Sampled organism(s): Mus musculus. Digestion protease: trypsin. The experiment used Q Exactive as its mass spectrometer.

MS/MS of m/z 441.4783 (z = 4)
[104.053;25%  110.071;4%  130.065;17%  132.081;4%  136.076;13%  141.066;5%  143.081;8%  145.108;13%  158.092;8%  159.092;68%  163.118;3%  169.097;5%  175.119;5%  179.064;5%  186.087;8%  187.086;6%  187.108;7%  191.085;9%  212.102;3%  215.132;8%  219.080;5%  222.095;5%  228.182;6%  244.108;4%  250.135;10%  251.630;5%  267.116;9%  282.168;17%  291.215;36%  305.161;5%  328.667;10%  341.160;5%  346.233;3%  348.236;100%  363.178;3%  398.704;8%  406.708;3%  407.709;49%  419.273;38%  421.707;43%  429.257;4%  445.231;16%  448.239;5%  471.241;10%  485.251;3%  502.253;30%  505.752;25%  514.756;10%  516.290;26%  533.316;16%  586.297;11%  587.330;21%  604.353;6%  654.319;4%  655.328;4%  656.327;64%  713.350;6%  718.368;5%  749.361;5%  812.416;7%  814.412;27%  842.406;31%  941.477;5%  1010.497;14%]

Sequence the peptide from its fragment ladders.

A precursor at m/z 441.4783 with charge 4+ means a neutral mass of 1761.884 Da.

The y-ion series, read from the C-terminus, with a start of 19.018 (water plus a proton):
y1 291.215: +272.197 = K(+144.10)
y2 348.236: +57.021 = G
y3 419.273: +71.037 = A
y4 533.316: +114.043 = N
y5 604.353: +71.037 = A
Last y ion to whole peptide (MH+): 1158.54 = residues not identified by this step

b ions in order from the N-terminus, measured from a proton (1.007):
b1 282.168: +281.161 = H with the terminal +144.10
b2 445.231: +163.063 = Y
b3 502.253: +57.022 = G
b5 656.327: +154.074 = tentatively G + P, order unknown
b6 842.406: +186.079 = W
b7 941.477: +99.071 = V

Across the two ladders, b 941.477 to the complement of y 604.353: 218.07 = tentatively A + M(+15.99), or M + S, order unknown

What the steps support is [iTRAQ4plex]-HYG<154.074>WV<218.07>ANAGK[iTRAQ4plex]; they leave the rest open.

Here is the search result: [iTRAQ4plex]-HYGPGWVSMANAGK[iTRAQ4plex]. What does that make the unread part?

- PG: calculated 154.074, observed 154.074
- SM: calculated 218.073, observed 218.07
The whole peptide comes to 1761.886 Da, against 1761.884 measured.

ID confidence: 0.99
Fragment annotation: 348.236 y2, 159.092 W immonium, 656.327 b5, 421.707 b6^2, 419.273 y3, 291.215 y1, 842.406 b6, 502.253 b3, 814.412 a6, 516.290 y4-NH3, 505.752 b8-H2O^2, 104.053 M immonium, 587.330 y5-NH3, 282.168 b1, 533.316 y4, 445.231 b2, 1010.497 b8-H2O, 145.108 intact tag, 136.076 Y immonium, 471.241 b7^2, 328.667 b5^2, 514.756 b8^2, 191.085 int(SM-CO), 186.087 int(AN), 158.092 int(AN-CO), 187.108 int(VS), 604.353 y5, 219.080 int(SM), 169.097 int(VS-H2O), 718.368 y6-NH3, 941.477 b7, 341.160 int(PGW), 251.630 b3^2, 244.108 int(GW), 110.071 H immonium, 212.102 int(GPG)